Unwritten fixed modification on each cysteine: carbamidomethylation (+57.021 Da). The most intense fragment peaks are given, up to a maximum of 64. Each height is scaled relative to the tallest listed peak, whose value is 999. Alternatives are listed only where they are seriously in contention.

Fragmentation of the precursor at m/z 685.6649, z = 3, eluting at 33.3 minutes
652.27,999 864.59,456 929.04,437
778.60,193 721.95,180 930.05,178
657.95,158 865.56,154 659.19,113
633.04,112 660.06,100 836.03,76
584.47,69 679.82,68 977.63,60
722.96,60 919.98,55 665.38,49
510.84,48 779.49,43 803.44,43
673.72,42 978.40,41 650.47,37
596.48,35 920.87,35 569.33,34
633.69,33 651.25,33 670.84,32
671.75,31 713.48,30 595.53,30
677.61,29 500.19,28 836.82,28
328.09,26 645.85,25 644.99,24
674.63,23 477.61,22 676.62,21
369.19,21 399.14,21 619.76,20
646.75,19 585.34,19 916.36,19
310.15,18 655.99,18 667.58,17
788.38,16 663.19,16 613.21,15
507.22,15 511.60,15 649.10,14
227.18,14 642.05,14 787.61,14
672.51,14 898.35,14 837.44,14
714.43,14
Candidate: TPEGDIQFFRPMENFAR 99%
PTMs: none
Monoisotopic mass: 2053.9680 Da
Error: +2.4 ppm
Share of listed intensity explained: 60%
Bond coverage: 11 of 16
Marked peaks: 510.84 (y8^2), 584.47 (y9^2), 657.95 (y10^2), 721.95 (y11^2), 778.60 (y12^2), 836.03 (y13^2), 929.04 (y15^2), 977.63 (y16^2), 652.27 (y16^3), 328.09 (b3), 500.19 (b5), 596.48 (b10^2), 644.99 (b11^2), 864.59 (y14^2 or y7)

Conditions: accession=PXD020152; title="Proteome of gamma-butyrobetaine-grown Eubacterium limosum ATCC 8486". Sample source (organism): Eubacterium limosum. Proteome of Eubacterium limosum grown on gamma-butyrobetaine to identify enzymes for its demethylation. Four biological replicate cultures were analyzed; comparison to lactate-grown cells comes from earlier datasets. The sample: strain: ATCC 8486; genome: CP019962.1; material: cells; treatment: gamma-butyrobetaine as growth substrate; dose: 50 mM; medium: defined anaerobic low salt medium. Protease used: trypsin. The experiment used Orbitrap Fusion as its mass spectrometer. Fragment tolerance: 0.5 m/z.